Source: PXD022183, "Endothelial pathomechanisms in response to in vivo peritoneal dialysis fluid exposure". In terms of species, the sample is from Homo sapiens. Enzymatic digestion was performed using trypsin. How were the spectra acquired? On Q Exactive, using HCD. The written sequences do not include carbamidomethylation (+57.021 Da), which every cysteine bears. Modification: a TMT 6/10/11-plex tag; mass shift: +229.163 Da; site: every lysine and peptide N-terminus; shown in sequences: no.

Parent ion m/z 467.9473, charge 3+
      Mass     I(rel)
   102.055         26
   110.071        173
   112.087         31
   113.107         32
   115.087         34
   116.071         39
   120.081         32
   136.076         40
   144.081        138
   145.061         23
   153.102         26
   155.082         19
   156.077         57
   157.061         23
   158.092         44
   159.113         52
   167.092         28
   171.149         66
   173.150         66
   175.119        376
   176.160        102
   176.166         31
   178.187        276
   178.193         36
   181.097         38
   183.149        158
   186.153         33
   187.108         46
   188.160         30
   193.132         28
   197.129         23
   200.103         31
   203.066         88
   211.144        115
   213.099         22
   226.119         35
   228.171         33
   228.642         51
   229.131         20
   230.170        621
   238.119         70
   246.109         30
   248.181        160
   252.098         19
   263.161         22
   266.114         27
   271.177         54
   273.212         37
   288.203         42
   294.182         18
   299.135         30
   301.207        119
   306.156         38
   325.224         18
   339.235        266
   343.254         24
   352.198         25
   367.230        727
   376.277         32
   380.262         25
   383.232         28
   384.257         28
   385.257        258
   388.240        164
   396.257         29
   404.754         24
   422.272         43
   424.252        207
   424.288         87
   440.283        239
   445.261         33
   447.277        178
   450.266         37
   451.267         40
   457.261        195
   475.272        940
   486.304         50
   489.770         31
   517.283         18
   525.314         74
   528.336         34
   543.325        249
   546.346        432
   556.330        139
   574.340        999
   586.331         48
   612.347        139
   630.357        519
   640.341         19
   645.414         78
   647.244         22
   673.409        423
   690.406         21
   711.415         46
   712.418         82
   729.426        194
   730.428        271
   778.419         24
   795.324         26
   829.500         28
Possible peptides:
  ASSVVVSGTPIR	high
PTMs: only the fixed ones
Molecular formula: C58[13C]4H109N16[15N]O19
Theoretical neutral mass: 1400.8190 Da
Precursor mass error: +0.7 ppm
Explained intensity: 60%
Neutral mass: 1400.820 Da
Stretches of unproven order: none
Fragment ions:
112.087	R-NH3 immonium
145.061	internal SG
158.092	y1-NH3
159.113	internal SV-CO
175.119	y1
183.149	internal PI-CO
187.108	internal SV
193.132	y3++
211.144	internal PI
230.170	whole tag
246.109	internal SGT
263.161	y5-H2O++
271.177	y2-NH3
273.212	a1
288.203	y2
301.207	b1
385.257	y3
388.240	b2
447.277	a3
457.261	b3-H2O
475.272	b3
486.304	y4
525.314	y5-H2O
543.325	y5
546.346	a4
556.330	b4-H2O
574.340	b4
612.347	y6-H2O
630.357	y6
645.414	a5
673.409	b5
711.415	y7-H2O
729.426	y7